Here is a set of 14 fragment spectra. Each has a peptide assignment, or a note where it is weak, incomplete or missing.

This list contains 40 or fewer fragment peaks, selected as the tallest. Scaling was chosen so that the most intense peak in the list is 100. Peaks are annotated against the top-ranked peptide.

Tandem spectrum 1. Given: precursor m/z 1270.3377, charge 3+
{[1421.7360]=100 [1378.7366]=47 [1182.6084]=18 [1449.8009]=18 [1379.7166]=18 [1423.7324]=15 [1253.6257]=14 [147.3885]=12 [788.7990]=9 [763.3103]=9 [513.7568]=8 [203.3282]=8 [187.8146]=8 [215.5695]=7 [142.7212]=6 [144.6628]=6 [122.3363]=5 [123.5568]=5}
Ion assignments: 1253.6257: y12, 1421.7360: y14, 1182.6084: b12, 1378.7366: b14
Peptide call: RVTEAVSPAEAAPVPDAPQLSVTVPAPAQPEVATPTDK isolated at M+2
Estimated confidence: uncertain
Not ruled out: none close

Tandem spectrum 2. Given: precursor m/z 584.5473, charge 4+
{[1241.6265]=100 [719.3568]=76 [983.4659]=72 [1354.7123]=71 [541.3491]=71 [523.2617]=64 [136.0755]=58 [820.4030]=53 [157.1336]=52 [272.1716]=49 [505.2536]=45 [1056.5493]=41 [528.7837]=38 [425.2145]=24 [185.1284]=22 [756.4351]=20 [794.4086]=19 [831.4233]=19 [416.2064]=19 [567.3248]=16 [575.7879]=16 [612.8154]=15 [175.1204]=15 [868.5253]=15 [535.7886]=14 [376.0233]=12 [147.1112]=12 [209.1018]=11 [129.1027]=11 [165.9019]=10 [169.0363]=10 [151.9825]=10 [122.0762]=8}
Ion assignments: 175.1204: y1, 272.1716: y2, 756.4351: y6, 1056.5493: y9, 528.7837: y9++, 1241.6265: y11, 1354.7123: y12, 209.1018: b2, 523.2617: b6, 425.2145: b9++, 575.7879: b12++, 505.2536: b6-H2O, 831.4233: b9-H2O, 416.2064: b9-H2O++
Peptide call: HAVGASPQTMLGQGNEEQVKPR isolated at M+1
Estimated confidence: probable
Not ruled out: none close
Elemental formula: C97H160N32O33S | Share of listed intensity explained: 49% | Source protein: MAP/microtubule affinity-regulating kinase 3 (LOC113505160, A0A7E5WSD6)

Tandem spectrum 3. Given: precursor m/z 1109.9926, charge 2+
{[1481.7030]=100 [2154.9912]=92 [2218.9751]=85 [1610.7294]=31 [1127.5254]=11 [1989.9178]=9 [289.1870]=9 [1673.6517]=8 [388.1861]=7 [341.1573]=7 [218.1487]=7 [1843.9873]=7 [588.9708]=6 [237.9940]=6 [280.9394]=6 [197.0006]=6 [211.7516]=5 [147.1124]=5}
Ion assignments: 147.1124: y1, 218.1487: y2, 289.1870: y3, 1127.5254: y10, 1481.7030: y14, 1610.7294: y15, 2218.9751: precursor
Peptide call: M[Oxidation]AQDFEPASVTEITDQEAAK and a sodium ion in place of a proton (+21.982 Da), position not fixed by the fragments
Estimated confidence: uncertain
Not ruled out: none close

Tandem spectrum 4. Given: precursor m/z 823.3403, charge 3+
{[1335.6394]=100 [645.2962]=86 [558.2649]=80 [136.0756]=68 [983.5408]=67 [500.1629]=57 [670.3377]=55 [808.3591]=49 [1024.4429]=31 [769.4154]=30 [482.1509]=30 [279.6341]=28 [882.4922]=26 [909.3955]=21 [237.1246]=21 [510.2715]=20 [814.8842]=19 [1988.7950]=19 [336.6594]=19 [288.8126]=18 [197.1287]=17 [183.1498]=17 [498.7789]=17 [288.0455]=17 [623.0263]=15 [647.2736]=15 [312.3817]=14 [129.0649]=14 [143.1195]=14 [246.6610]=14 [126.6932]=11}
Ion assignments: 558.2649: y5, 279.6341: y5++, 645.2962: y6, 808.3591: y7, 909.3955: y8, 1024.4429: y9, 1988.7950: b17-H2O, 136.0756: imm(Y)
Peptide call: NEGYMELVDNDYDTYSPGNDR isolated at M+1
Estimated confidence: probable
Not ruled out: none close
Elemental formula: C103H147N27O42S | Share of listed intensity explained: 38% | Source protein: F-actin monooxygenase (LOC113503945, A0A7E5WP12)

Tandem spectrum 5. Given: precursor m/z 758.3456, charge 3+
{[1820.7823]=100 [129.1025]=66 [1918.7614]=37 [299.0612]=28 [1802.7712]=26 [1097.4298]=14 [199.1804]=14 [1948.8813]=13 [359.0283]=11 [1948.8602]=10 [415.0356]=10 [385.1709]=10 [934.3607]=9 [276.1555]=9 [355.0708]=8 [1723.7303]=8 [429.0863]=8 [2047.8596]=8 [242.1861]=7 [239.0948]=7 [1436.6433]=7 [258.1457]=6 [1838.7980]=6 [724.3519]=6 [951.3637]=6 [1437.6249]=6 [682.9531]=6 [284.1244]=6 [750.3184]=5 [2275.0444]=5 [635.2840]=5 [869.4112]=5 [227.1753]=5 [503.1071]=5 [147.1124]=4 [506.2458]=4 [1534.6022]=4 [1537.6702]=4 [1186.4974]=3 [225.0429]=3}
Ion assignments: 147.1124: y1, 276.1555: y2, 506.2458: y4, 635.2840: y5, 750.3184: y6, 1534.6022: y12, 1918.7614: y16, 682.9531: y17+++, 227.1753: b2, 129.1025: y1-H2O, 258.1457: y2-H2O, 934.3607: y8-H3PO4, 1097.4298: y9-H3PO4, 1537.6702: y13-H3PO4, 1723.7303: y15-H3PO4, 1820.7823: y16-H3PO4, 951.3637: y16-NH3++, 1948.8813: y17-H3PO4, 199.1804: a2, 242.1861: int LK, 284.1244: int PGE, 385.1709: int PGET
Peptide call: LLKPGETPNKYS[Phospho]DDETEEK
Estimated confidence: probable
Not ruled out: none close
Elemental formula: C94H150N23O40P | Share of listed intensity explained: 68% | Source protein: Membrane-associated progesterone receptor component 1 (LOC113507187, A0A7E5WZI4)

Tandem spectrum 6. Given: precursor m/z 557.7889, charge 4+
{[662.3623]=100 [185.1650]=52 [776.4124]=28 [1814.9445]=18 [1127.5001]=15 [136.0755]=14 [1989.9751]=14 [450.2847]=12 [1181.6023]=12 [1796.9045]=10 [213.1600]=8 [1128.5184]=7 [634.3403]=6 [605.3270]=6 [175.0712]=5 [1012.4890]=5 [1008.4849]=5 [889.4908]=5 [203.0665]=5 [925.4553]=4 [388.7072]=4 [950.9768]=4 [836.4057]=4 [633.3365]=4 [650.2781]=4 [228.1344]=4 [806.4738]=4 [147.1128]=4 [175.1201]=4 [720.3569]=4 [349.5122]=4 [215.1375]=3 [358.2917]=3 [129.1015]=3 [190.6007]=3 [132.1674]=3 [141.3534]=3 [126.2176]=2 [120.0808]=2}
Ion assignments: 175.1201: y1, 450.2847: y3, 662.3623: y5, 776.4124: y6, 388.7072: y6++, 889.4908: y7, 1181.6023: y9, 950.9768: y16++, 1008.4849: y17++, 213.1600: b2, 1796.9045: y15-NH3, 185.1650: a2, 175.0712: int DS-CO, 203.0665: int DS, 228.1344: int LN, 633.3365: int PDAHLV, 120.0808: imm(F), 136.0755: imm(Y)
Peptide call: VLDSPDAHLVYELNPDFKR
Estimated confidence: probable
Not ruled out: none close
Elemental formula: C101H154N26O31 | Share of listed intensity explained: 70% | Source protein: Asparagine--tRNA ligase, cytoplasmic (LOC113503013, A0A7E5WIQ6)

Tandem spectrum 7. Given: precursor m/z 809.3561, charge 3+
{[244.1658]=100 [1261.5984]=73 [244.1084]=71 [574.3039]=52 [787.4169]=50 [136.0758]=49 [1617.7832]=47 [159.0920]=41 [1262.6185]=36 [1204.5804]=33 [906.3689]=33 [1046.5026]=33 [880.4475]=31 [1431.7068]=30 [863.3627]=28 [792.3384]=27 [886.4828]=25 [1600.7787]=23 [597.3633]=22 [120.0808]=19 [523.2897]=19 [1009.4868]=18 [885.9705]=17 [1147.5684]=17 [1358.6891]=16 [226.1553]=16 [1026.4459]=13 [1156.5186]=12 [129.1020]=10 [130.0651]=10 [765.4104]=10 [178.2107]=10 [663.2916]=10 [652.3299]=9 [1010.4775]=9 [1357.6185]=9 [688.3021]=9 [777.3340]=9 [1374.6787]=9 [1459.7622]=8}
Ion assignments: 523.2897: y5, 652.3299: y6, 765.4104: y7, 880.4475: y8, 1009.4868: y9, 1357.6185: y12, 1156.5186: y21++, 777.3340: b8, 906.3689: b9, 129.1020: y1-H2O, 120.0808: imm(F), 136.0758: imm(Y)
Peptide call: [Carbamyl]-APEHGGNAEYSNFEDLEAAYAK
Estimated confidence: outside chance
Not ruled out: none close

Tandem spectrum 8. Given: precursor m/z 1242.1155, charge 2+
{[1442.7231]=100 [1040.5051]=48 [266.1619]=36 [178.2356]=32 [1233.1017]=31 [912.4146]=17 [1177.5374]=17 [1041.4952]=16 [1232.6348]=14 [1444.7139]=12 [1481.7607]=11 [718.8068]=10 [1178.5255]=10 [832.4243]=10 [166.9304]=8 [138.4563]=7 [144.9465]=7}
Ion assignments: 832.4243: y7, 1442.7231: y13, 912.4146: b8, 1040.5051: b9, 1233.1017: precursor-NH3++, 266.1619: int HK
Peptide call: STEIQSEHKPSPVTENNQSNKK isolated at M+1
Estimated confidence: uncertain
Not ruled out: none close

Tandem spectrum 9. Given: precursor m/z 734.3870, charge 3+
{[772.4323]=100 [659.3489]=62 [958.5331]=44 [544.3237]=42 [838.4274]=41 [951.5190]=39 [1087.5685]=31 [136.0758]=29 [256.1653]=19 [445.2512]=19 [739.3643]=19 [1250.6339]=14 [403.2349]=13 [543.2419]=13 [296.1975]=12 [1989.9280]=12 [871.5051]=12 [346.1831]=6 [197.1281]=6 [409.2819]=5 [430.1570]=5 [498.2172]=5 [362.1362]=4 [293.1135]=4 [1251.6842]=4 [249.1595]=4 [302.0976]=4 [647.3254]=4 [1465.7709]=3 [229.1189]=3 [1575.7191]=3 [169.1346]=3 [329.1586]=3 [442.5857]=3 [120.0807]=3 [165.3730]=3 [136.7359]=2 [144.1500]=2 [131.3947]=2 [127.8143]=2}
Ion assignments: 346.1831: y3, 445.2512: y4, 544.3237: y5, 659.3489: y6, 772.4323: y7, 871.5051: y8, 958.5331: y9, 1087.5685: y10, 1250.6339: y11, 302.0976: b3, 430.1570: b4, 543.2419: b5, 739.3643: b7, 838.4274: b8, 951.5190: b9, 329.1586: y3-NH3, 169.1346: int PV-CO, 197.1281: int PV, 229.1189: int ID, 293.1135: int YE, 296.1975: int PVV, 409.2819: int LPVV, 136.0758: imm(Y)
Peptide call: N[Deamidated]GEQLPVVLYESVIDVVNGR
Estimated confidence: secure
Not ruled out: none close
Elemental formula: C97H157N25O33 | Share of listed intensity explained: 85% | Source protein: COP9 signalosome complex subunit 6 (LOC113492760, A0A7E5VD89)

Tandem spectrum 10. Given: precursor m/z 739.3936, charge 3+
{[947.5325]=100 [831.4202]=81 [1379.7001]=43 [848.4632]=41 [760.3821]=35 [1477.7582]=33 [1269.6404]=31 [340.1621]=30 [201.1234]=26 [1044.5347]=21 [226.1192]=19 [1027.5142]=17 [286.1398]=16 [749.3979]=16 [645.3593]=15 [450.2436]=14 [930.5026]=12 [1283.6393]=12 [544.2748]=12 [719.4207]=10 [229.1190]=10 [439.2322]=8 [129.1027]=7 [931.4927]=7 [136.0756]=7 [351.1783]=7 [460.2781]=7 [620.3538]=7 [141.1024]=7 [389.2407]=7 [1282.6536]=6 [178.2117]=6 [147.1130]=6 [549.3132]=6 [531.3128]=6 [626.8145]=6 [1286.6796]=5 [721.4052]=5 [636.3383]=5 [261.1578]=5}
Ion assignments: 147.1130: y1, 389.2407: y3, 460.2781: y4, 531.3128: y5, 645.3593: y6, 760.3821: y7, 831.4202: y8, 1044.5347: y10, 1269.6404: y12, 229.1190: b2, 286.1398: b3, 749.3979: b7, 848.4632: b8, 947.5325: b9, 1286.6796: b12, 129.1027: y1-H2O, 1027.5142: y10-NH3, 626.8145: y12-NH3++, 201.1234: a2, 721.4052: a7, 226.1192: int PQ, 340.1621: int PQN, 351.1783: int VNH, 439.2322: int VPQN, 450.2436: int VNHV
Peptide call: DLGIVNHVVPQNVAN[Deamidated]NAALEK
Estimated confidence: probable
Not ruled out: none close
Elemental formula: C96H158N28O32 | Share of listed intensity explained: 75% | Source protein: Enoyl-CoA hydratase domain-containing protein 2, mitochondrial (LOC113508097, A0A7E5X363)

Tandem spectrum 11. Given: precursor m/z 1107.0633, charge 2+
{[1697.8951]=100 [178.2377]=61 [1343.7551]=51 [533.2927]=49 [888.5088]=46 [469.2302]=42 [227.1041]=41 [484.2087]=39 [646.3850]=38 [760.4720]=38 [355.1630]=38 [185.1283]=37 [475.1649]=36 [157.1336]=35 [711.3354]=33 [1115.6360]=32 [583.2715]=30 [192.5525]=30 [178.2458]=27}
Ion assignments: 533.2927: y5, 646.3850: y6, 888.5088: y8, 1115.6360: y10, 1343.7551: y12, 1697.8951: y15, 185.1283: b2, 157.1336: a2, 227.1041: int EP, 355.1630: int PEQ, 484.2087: int EPEQ, 583.2715: int PEQEV, 711.3354: int PEQEVQ
Peptide call: AIDSEPEQEVQVELLN[Deamidated]SLAK
Estimated confidence: favoured
Not ruled out: none close

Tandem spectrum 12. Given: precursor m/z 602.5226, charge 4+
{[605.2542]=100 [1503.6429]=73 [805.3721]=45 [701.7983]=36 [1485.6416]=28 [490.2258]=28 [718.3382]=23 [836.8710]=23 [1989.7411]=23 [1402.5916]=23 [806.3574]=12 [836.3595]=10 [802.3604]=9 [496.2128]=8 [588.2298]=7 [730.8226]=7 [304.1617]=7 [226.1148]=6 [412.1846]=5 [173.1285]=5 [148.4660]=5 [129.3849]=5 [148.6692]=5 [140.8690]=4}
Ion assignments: 304.1617: y2, 490.2258: y4, 605.2542: y5, 718.3382: y6, 805.3721: y7, 730.8226: y13++, 1402.5916: b12, 701.7983: b12++, 1503.6429: b13, 588.2298: y5-NH3, 1485.6416: b13-H2O, 836.3595: b15-H2O++, 836.8710: b15-NH3++
Peptide call: HGPQHSM[Oxidation]RPENDTVSLN[Deamidated]GEER
Estimated confidence: favoured
Not ruled out: none close

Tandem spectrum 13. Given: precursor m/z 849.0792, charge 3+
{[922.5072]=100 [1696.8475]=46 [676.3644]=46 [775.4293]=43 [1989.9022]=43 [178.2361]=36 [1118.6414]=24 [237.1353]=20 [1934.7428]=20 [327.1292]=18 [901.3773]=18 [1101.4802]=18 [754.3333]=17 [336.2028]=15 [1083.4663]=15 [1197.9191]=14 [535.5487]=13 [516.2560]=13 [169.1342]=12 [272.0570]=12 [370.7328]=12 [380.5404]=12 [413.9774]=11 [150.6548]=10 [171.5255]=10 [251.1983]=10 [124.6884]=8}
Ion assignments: 676.3644: y6, 775.4293: y7, 922.5072: y8, 1118.6414: y10, 237.1353: b2, 336.2028: b3, 754.3333: b7, 901.3773: b8, 1101.4802: b10, 1083.4663: b10-H2O, 327.1292: int PDN
Peptide call: VHVSTN[Deamidated]DM[Oxidation]LSPDNPVFVTATQQK
Estimated confidence: probable
Not ruled out: none close
Elemental formula: C109H173N29O39S | Share of listed intensity explained: 54% | Source protein: SID1 transmembrane family member 1-like isoform X1 (LOC113502501, A0A7E5WGR4)

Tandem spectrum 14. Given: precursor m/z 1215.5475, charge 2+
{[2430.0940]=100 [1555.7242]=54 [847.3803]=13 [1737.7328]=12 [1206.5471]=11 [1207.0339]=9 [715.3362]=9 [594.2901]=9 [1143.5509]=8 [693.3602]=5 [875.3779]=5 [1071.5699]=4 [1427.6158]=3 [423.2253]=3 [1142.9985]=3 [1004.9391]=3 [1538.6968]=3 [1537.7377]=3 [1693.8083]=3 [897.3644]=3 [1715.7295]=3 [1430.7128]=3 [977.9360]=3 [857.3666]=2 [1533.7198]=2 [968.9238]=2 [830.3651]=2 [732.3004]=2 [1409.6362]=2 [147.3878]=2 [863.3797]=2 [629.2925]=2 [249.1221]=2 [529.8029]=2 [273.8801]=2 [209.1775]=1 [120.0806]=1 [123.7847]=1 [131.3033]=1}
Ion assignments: 423.2253: y3, 594.2901: y5, 693.3602: y6, 830.3651: y7, 1143.5509: y10, 1555.7242: y14, 249.1221: b2, 875.3779: b7, 1737.7328: b15, 1537.7377: y14-H2O, 1538.6968: y14-NH3, 968.9238: y17-NH3++, 857.3666: b7-H2O, 847.3803: a7, 1206.5471: precursor-H2O++, 1207.0339: precursor-NH3++, 2430.0940: precursor, 120.0806: imm(F)
Peptide call: FTIDC[Carbamidomethyl]THPAEDSILDVGNFEK with a sodium ion in place of a proton (+21.982 Da) (unlocalised)
Estimated confidence: uncertain
Not ruled out: none close

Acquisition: Species in the dataset: Spodoptera frugiperda and Trichoplusia ni. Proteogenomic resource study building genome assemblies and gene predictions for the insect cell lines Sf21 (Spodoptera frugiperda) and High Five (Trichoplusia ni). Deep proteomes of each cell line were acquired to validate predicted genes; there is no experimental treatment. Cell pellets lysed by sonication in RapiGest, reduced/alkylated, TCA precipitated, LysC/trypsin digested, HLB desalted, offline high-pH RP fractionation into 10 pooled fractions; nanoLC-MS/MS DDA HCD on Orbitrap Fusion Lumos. Digestion protease: trypsin. Peaks come from MaxQuant's processed lists, in which most multiply charged fragments are given as 1+.